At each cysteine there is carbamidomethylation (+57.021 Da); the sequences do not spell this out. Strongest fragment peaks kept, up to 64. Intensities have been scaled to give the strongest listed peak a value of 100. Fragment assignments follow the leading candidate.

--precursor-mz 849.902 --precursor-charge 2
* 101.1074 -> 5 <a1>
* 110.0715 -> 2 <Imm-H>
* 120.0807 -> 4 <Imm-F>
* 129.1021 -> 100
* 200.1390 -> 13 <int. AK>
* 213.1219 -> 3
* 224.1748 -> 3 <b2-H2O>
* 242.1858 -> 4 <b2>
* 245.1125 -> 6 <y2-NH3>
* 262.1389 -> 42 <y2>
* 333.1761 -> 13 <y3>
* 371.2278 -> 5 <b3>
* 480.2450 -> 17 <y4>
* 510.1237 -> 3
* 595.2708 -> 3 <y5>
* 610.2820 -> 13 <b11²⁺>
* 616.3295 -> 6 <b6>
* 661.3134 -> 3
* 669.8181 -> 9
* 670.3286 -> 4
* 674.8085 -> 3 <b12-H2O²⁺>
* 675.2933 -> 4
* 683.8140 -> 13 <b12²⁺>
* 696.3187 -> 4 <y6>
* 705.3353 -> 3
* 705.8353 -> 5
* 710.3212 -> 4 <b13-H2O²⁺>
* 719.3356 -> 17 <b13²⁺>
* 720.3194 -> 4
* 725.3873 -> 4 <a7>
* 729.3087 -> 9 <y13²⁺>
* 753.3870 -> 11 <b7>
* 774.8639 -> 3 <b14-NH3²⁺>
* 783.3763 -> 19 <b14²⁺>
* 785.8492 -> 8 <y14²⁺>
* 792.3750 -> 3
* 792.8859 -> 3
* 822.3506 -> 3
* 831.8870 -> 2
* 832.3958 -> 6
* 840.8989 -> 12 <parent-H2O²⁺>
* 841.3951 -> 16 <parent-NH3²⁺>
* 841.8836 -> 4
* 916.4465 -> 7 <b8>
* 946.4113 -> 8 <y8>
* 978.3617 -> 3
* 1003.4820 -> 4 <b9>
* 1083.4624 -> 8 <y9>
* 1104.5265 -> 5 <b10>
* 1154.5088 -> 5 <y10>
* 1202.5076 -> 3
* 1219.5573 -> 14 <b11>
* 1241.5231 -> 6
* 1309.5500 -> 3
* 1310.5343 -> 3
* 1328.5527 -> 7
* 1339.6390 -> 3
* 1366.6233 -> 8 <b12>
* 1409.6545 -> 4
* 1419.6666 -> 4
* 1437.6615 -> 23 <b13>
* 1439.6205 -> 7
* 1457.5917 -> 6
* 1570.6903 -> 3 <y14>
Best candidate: KLESSAHYSTDFAKD (confident)
Mods: none; Elemental formula: C74H111N19O27; Monoisotopic mass: 1697.7897 Da; Cleavages seen: 13 of 14; Precursor neutral mass: 1697.789 Da

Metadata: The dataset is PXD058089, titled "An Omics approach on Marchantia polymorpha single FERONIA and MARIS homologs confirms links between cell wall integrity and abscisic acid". Sampled organism(s): Marchantia polymorpha. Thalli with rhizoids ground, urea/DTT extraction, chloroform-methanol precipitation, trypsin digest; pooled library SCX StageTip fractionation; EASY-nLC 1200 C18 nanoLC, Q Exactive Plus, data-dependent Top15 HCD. Sample conditions: run type: fraction series; material: thallus with rhizoids; pooled conditions: Tak-1, Tak-2, Mpfer-1, Mpmri-1; extract: strong cation exchange fractionation; fraction: SCX fraction 8. Digestion was done with trypsin. The measurements used Q Exactive Plus as the mass spectrometer and HCD for fragmentation.